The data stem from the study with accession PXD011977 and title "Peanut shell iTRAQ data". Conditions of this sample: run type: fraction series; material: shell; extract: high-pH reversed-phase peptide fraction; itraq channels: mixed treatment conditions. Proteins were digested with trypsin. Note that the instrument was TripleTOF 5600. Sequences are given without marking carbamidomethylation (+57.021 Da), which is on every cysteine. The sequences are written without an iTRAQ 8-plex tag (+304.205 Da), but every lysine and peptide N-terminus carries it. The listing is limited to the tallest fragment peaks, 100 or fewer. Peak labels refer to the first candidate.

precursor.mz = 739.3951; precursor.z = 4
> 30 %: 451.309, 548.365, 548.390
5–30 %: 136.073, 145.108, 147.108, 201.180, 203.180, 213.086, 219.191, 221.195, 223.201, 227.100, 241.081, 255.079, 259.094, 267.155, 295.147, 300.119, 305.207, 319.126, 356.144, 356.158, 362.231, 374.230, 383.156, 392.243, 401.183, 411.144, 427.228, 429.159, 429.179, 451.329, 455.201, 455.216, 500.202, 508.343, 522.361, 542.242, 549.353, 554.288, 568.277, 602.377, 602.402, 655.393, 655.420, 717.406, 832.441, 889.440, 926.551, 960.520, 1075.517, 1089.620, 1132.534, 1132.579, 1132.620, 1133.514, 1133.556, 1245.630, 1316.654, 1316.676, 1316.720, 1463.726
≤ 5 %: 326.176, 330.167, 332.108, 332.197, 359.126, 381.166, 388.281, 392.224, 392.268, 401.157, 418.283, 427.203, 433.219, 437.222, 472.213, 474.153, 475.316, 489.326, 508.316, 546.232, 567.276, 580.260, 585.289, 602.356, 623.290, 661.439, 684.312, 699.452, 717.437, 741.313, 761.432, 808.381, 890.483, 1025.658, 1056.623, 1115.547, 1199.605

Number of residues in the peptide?
Number of residues: 23.

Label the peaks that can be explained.
548.37 = y2 +PK, 1089.62 = y7, 392.24 = b1 +S, 602.38 = b3 +PI, 717.41 = b4 +D, 832.44 = b5 +N[Deamidated], 889.44 = b6 +G, 1075.52 = b8 +AD, 1132.53 = b9 +G, 1245.63 = b10 +I, 1316.65 = b11 +A, 1463.73 = b12 +F, 300.12 = internal-PDS, 330.17 = internal-SEI, 332.11 = internal-DSE, 332.20 = internal-IAF, 429.16 = internal-PDSE, 542.24 = internal-PDSEI

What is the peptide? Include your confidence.
SPIDN[Deamidated]GADGIAFFIAAPDSEIPK
Match probability: 98%

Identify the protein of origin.
Alpha-methyl-mannoside-specific lectin (Q70DJ5), residues 107 to 129; number of other genes with the same peptide: 4.

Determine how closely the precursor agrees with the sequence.
The mass error is -0.7 ppm, as the calculated m/z is 739.3956.

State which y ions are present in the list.
y2 and y7.

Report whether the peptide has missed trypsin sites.
Zero.